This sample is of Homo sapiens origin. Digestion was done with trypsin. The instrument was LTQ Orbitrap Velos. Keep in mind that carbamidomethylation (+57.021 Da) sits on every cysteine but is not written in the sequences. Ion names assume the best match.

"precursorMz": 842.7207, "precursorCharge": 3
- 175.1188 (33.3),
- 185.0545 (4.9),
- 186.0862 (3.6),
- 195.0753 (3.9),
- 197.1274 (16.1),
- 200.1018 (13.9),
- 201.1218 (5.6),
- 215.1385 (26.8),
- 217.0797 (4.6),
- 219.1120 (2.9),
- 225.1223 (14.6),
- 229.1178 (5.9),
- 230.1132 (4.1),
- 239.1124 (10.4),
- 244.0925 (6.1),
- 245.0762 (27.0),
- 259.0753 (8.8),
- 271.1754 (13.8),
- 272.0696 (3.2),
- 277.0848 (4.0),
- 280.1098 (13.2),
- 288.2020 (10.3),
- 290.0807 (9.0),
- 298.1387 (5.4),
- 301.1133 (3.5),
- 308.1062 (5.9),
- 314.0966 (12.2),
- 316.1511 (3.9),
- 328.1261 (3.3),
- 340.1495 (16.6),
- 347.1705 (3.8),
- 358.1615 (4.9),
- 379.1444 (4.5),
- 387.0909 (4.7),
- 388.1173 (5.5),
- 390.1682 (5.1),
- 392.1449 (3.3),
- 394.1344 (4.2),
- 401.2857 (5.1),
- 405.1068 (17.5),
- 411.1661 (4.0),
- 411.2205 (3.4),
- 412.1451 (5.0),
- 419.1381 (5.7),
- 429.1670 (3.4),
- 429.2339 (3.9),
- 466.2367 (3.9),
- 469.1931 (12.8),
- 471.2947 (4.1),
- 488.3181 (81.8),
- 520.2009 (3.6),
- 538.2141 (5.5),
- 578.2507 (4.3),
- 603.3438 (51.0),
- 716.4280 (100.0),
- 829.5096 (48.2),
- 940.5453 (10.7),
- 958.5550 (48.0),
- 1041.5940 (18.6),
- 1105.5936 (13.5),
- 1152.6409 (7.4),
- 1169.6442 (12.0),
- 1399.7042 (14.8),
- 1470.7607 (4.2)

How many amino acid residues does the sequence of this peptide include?
A total of 21 residues.

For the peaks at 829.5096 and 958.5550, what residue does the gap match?
A difference of 129.0454 is observed; it matches glutamate (E), residue mass 129.0426.

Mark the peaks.
y1 175.1188, y2 288.2020, y3 401.2857, y4 488.3181, y5 603.3438, y6 716.4280, y7 829.5096, y8 958.5550, y9 1105.5936, b3 358.1615, y2-NH3 271.1754, y4-NH3 471.2947, y8-H2O 940.5453, y9-CH4SO 1041.5940, y10-CH4SO 1169.6442, b2-H2O 225.1223, b3-H2O 340.1495, b4-H2O 469.1931, a2 215.1385, AN internal 186.0862, AQ internal 200.1018, SL internal 201.1218, DE-CO internal 217.0797, FA internal 219.1120, LD internal 229.1178, DQ internal 244.0925, DE internal 245.0762, M[Oxidation]E-H2O internal 259.0753, EC-H2O internal 272.0696, M[Oxidation]E internal 277.0848, CF-CO internal 280.1098, EC internal 290.0807, LDS-H2O internal 298.1387, AND internal 301.1133, CF internal 308.1062, LDS internal 316.1511, FAQ internal 347.1705, CFA internal 379.1444, M[Oxidation]EI internal 390.1682, DEC internal 405.1068, ILDS internal 429.2339

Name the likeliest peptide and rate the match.
ELDECFAQANDQM[Oxidation]EILDSLIR (0.99)